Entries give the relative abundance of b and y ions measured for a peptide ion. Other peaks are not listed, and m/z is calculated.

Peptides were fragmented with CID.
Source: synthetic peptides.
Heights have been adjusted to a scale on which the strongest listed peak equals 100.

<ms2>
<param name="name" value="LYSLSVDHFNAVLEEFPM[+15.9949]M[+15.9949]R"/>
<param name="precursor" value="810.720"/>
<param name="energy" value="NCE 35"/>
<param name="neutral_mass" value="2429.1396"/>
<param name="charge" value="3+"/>
<MZ>283.6249 322.1544 357.1591 421.6804 469.1898 477.2708 486.2017 542.7437 566.2425 588.7878 592.2780 624.3064 627.7965 663.3712 673.8406 713.3109 730.3826 778.3981 794.9039 826.8816 842.3535 859.4252 884.3951 915.4570 932.9594 933.9293 971.3961 977.4453 981.4858 1055.0035 1062.5255 1077.5034 1084.4802 1128.5212 1176.5684 1183.5486 1247.6055 1346.6740 1459.7579 1588.8005 1717.8431</MZ>
<int>5 1 4 2 4 3 3 11 100 1 7 14 1 2 28 56 20 5 39 1 35 59 2 4 68 8 31 4 1 2 2 12 27 4 4 4 11 25 8 2 3</int>
<annotation>"y4^2" "y2" "y5^2" "y6^2" "y3" "b4" "y7^2" "y8^2" "y4" "b10^2" "y9^2" "b11^2" "y10^2" "b6" "b12^2" "y5" "b13^2" "b7" "b14^2" "y13^2" "y6" "b15^2" "y14^2" "b8" "b16^2" "y15^2" "y7" "y16^2" "b17^2" "b18^2" "b9" "y18^2" "y8" "b19^2" "b10" "y9" "b11" "b12" "b13" "b14" "b15"</annotation>
</ms2>

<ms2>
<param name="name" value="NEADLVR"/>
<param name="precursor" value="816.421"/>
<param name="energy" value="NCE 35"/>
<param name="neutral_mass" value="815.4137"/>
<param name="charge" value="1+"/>
<MZ>244.0928 274.1874 315.1299 387.2714 430.1569 502.2984 543.2409 573.3355 642.3093 702.3781</MZ>
<int>2 3 3 98 11 4 11 100 8 5</int>
<annotation>"b2" "y2" "b3" "y3" "b4" "y4" "b5" "y5" "b6" "y6"</annotation>
</ms2>

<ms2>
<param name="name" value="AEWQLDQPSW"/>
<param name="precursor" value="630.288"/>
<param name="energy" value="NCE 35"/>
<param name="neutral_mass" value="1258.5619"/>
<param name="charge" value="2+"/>
<MZ>389.1819 517.2405 743.3359 871.3945</MZ>
<int>100 67 100 67</int>
<annotation>"y3" "y4" "b6" "b7"</annotation>
</ms2>

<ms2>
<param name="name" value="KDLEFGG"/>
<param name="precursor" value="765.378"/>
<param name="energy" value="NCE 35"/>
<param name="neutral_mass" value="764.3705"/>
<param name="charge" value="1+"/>
<MZ>244.1292 280.1292 357.2133 409.1718 486.2558 522.2559 633.3243 637.2828 690.3457</MZ>
<int>17 11 13 2 45 8 100 4 53</int>
<annotation>"b2" "y3" "b3" "y4" "b4" "y5" "b5" "y6" "b6"</annotation>
</ms2>

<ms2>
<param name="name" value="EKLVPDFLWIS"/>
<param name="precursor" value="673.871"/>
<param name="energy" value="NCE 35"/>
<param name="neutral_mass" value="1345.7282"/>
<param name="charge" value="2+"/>
<MZ>219.1339 258.1448 341.6921 371.2289 405.2133 470.2973 471.7684 518.2973 564.8080 567.3501 609.3501 621.3501 665.3657 682.3770 829.4454 877.4454 942.5295 976.5139 1089.5979 1128.6088</MZ>
<int>3 7 3 2 3 51 10 4 19 2 3 72 17 1 5 100 10 3 3 24</int>
<annotation>"y2" "b2" "b6^2" "b3" "y3" "b4" "b8^2" "y4" "b9^2" "b5" "y10^2" "b10^2" "y5" "b6" "b7" "y7" "b8" "y8" "y9" "b9"</annotation>
</ms2>

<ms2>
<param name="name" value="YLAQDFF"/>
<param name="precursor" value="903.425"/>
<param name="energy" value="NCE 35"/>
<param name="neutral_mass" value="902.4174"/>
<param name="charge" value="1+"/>
<MZ>277.1547 313.1547 348.1918 428.1816 476.2504 556.2402 591.2773 627.2773 738.3457 740.3614</MZ>
<int>8 4 7 9 18 27 50 37 100 2</int>
<annotation>"b2" "y2" "b3" "y3" "b4" "y4" "b5" "y5" "b6" "y6"</annotation>
</ms2>